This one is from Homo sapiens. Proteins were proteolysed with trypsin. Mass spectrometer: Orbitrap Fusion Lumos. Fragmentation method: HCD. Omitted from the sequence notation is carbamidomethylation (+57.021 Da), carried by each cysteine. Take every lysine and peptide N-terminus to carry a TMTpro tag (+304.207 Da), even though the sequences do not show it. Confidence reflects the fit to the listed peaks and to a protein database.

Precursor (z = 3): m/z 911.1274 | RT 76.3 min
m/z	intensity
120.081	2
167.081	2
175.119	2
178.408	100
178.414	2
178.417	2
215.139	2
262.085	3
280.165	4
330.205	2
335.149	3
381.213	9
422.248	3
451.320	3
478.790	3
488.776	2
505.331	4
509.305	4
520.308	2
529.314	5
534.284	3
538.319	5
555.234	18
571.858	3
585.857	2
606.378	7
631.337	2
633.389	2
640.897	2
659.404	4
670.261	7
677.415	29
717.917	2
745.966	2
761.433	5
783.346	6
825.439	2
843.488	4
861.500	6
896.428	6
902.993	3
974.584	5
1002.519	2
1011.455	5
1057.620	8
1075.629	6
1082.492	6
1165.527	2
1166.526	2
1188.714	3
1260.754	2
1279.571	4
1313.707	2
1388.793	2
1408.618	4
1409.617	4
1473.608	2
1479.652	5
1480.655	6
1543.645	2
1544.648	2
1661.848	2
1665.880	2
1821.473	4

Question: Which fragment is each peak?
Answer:
175.119 y1
335.149 y2
555.234 y4
670.261 y5
783.346 y6
896.428 y7
1011.455 y8
1082.492 y9
1543.645 y13
505.331 b2
606.378 b3
677.415 b4
861.500 b6
974.584 b7
1075.629 b8
1188.714 b9
1388.793 b11
1165.527 y10-CH4SO
1279.571 y11-CH4SO
1408.618 y12-CH4SO
1479.652 y13-CH4SO
659.404 b4-H2O
843.488 b6-H2O
1057.620 b8-H2O
1166.526 y10-CH4SO M+1
1409.617 y12-CH4SO M+1
1480.655 y13-CH4SO M+1
1544.648 y13 M+1

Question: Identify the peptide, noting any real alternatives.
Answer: TVTAPSLTIAENM[Oxidation]ADLIDGYCR
Certainty: high, 99%

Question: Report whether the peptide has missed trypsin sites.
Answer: None were missed.

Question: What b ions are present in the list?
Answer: b2, b3, b4, b6, b7, b8, b9 and b11.

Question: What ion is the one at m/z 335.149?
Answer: The ion at m/z 335.149 is y2, corresponding to the last 2 residues (CR), charge 1+.